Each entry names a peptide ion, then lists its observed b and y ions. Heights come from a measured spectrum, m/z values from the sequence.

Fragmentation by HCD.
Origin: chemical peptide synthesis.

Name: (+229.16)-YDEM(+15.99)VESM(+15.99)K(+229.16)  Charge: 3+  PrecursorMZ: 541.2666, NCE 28
m/z:262.159, height:0.051, assignment:y2²⁺
m/z:305.675, height:0.190, assignment:y3²⁺
m/z:370.197, height:0.076, assignment:y4²⁺
m/z:376.276, height:0.354, assignment:y1
m/z:419.731, height:0.089, assignment:y5²⁺
m/z:493.248, height:0.051, assignment:y6²⁺
m/z:508.260, height:0.443, assignment:b2
m/z:523.311, height:0.266, assignment:y2
m/z:610.343, height:1.000, assignment:y3
m/z:637.303, height:0.380, assignment:b3
m/z:739.386, height:0.633, assignment:y4
m/z:784.339, height:0.392, assignment:b4
m/z:838.454, height:0.139, assignment:y5
m/z:883.407, height:0.127, assignment:b5
m/z:1012.449, height:0.051, assignment:b6

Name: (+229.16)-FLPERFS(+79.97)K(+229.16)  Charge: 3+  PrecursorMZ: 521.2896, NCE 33
m/z:345.675, height:0.070, assignment:y3²⁺
m/z:376.276, height:0.570, assignment:y1
m/z:377.239, height:0.200, assignment:b1
m/z:423.725, height:0.150, assignment:y4²⁺
m/z:436.763, height:1.000, assignment:b5²⁺
m/z:490.323, height:0.740, assignment:b2
m/z:510.297, height:0.240, assignment:b6²⁺
m/z:536.773, height:0.110, assignment:y6²⁺
m/z:543.274, height:0.150, assignment:y2
m/z:690.343, height:0.030, assignment:y3
m/z:716.418, height:0.230, assignment:b4

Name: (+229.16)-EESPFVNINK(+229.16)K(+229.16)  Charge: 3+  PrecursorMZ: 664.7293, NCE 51
m/z:359.213, height:0.850, assignment:b1
m/z:376.276, height:0.370, assignment:y1
m/z:424.292, height:0.010, assignment:y3²⁺
m/z:488.255, height:1.000, assignment:b2
m/z:575.287, height:0.980, assignment:b3
m/z:587.390, height:0.010, assignment:y6²⁺
m/z:672.340, height:0.110, assignment:b4
m/z:733.534, height:0.050, assignment:y2
m/z:819.409, height:0.310, assignment:b5
m/z:847.577, height:0.050, assignment:y3
m/z:918.477, height:0.060, assignment:b6
m/z:960.661, height:0.010, assignment:y4
m/z:1032.520, height:0.050, assignment:b7
m/z:1074.703, height:0.020, assignment:y5

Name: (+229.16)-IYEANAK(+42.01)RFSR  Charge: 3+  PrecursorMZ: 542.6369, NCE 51
m/z:175.119, height:0.540, assignment:y1
m/z:262.151, height:0.180, assignment:y2
m/z:343.254, height:1.000, assignment:b1
m/z:403.735, height:0.020, assignment:y6²⁺
m/z:409.219, height:0.300, assignment:y3
m/z:496.275, height:0.050, assignment:y8²⁺
m/z:506.318, height:0.600, assignment:b2
m/z:560.797, height:0.010, assignment:y9²⁺
m/z:635.360, height:0.520, assignment:b3
m/z:642.328, height:0.040, assignment:y10²⁺
m/z:706.397, height:0.110, assignment:b4
m/z:820.440, height:0.050, assignment:b5
m/z:891.477, height:0.030, assignment:b6
m/z:1061.583, height:0.020, assignment:b7

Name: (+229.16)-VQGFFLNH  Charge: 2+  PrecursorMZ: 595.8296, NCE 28
m/z:156.077, height:1.000, assignment:y1
m/z:270.120, height:0.330, assignment:y2
m/z:329.239, height:0.070, assignment:b1
m/z:383.204, height:0.060, assignment:y3
m/z:457.297, height:0.070, assignment:b2
m/z:514.319, height:0.070, assignment:b3
m/z:530.272, height:0.030, assignment:y4
m/z:661.387, height:0.360, assignment:b4
m/z:734.362, height:0.020, assignment:y6
m/z:808.456, height:0.620, assignment:b5
m/z:921.540, height:0.620, assignment:b6
m/z:1035.583, height:1.000, assignment:b7

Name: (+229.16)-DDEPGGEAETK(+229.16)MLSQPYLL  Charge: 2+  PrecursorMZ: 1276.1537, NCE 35
m/z:245.186, height:0.080, assignment:y2
m/z:345.197, height:0.270, assignment:b1
m/z:408.249, height:0.020, assignment:y3
m/z:460.224, height:1.000, assignment:b2
m/z:505.302, height:0.200, assignment:y4
m/z:589.267, height:0.680, assignment:b3
m/z:633.361, height:0.010, assignment:y5
m/z:686.319, height:0.030, assignment:b4
m/z:743.341, height:0.050, assignment:b5
m/z:794.399, height:0.170, assignment:b11²⁺
m/z:800.362, height:0.040, assignment:b6
m/z:859.919, height:0.160, assignment:b12²⁺
m/z:916.461, height:0.150, assignment:b13²⁺
m/z:929.405, height:0.110, assignment:b7
m/z:959.977, height:0.140, assignment:b14²⁺
m/z:1000.442, height:0.050, assignment:b8
m/z:1024.006, height:0.220, assignment:b15²⁺
m/z:1072.533, height:0.030, assignment:b16²⁺
m/z:1129.485, height:0.070, assignment:b9
m/z:1230.532, height:0.030, assignment:b10
m/z:1422.823, height:0.020, assignment:y10
m/z:1587.790, height:0.030, assignment:b11
m/z:1831.915, height:0.010, assignment:b13

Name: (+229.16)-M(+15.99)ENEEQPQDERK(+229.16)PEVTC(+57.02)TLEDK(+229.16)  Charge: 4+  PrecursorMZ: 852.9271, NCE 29
m/z:376.276, height:0.500, assignment:y1
m/z:491.303, height:0.286, assignment:y2
m/z:620.345, height:0.428, assignment:y3
m/z:645.364, height:0.143, assignment:y12³⁺
m/z:688.378, height:1.000, assignment:y13³⁺
m/z:733.429, height:0.286, assignment:y4
m/z:739.028, height:0.143, assignment:b14³⁺
m/z:749.334, height:0.071, assignment:b4
m/z:772.051, height:0.071, assignment:b15³⁺
m/z:801.758, height:0.143, assignment:y16³⁺
m/z:805.734, height:0.071, assignment:b16³⁺
m/z:834.477, height:0.214, assignment:y5
m/z:844.444, height:0.286, assignment:y17³⁺
m/z:859.077, height:0.071, assignment:b17³⁺
m/z:878.376, height:0.143, assignment:b5
m/z:887.458, height:0.143, assignment:y18³⁺
m/z:892.760, height:0.143, assignment:b18³⁺
m/z:930.454, height:0.143, assignment:b19³⁺
m/z:968.487, height:0.071, assignment:y20³⁺
m/z:973.469, height:0.071, assignment:b20³⁺
m/z:994.508, height:0.143, assignment:y6
m/z:1006.435, height:0.143, assignment:b6
m/z:1011.501, height:0.143, assignment:y21³⁺
m/z:1011.811, height:0.286, assignment:b21³⁺
m/z:1095.555, height:0.143, assignment:y7
m/z:1194.624, height:0.143, assignment:y8
m/z:1202.133, height:0.143, assignment:y16²⁺
m/z:1346.573, height:0.143, assignment:b9
m/z:1420.719, height:0.071, assignment:y10

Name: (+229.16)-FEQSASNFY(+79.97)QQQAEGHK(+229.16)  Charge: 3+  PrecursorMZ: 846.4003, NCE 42
m/z:257.171, height:0.210, assignment:y2²⁺
m/z:285.682, height:0.090, assignment:y3²⁺
m/z:350.203, height:0.030, assignment:y4²⁺
m/z:376.276, height:1.000, assignment:y1
m/z:377.239, height:0.200, assignment:b1
m/z:385.722, height:0.050, assignment:y5²⁺
m/z:449.751, height:0.020, assignment:y6²⁺
m/z:506.281, height:0.420, assignment:b2
m/z:513.335, height:0.350, assignment:y2
m/z:570.356, height:0.610, assignment:y3
m/z:634.340, height:0.460, assignment:b3
m/z:699.399, height:0.300, assignment:y4
m/z:721.372, height:0.510, assignment:b4
m/z:770.436, height:0.360, assignment:y5
m/z:792.409, height:0.450, assignment:b5
m/z:879.441, height:0.330, assignment:b6
m/z:898.494, height:0.070, assignment:y6
m/z:993.484, height:0.600, assignment:b7
m/z:1026.553, height:0.050, assignment:y7
m/z:1140.552, height:0.160, assignment:b8
m/z:1383.582, height:0.040, assignment:b9
m/z:1511.641, height:0.020, assignment:b10

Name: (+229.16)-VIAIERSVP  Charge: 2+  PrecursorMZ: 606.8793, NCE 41
m/z:116.071, height:0.532, assignment:y1
m/z:329.239, height:0.627, assignment:b1
m/z:442.323, height:0.458, assignment:b2
m/z:456.297, height:0.596, assignment:b6²⁺
m/z:458.272, height:0.340, assignment:y4
m/z:499.813, height:0.255, assignment:b7²⁺
m/z:513.360, height:1.000, assignment:b3
m/z:549.348, height:0.074, assignment:b8²⁺
m/z:587.315, height:0.117, assignment:y5
m/z:626.444, height:0.734, assignment:b4
m/z:700.399, height:0.074, assignment:y6
m/z:755.486, height:0.532, assignment:b5
m/z:771.436, height:0.372, assignment:y7
m/z:884.520, height:0.798, assignment:y8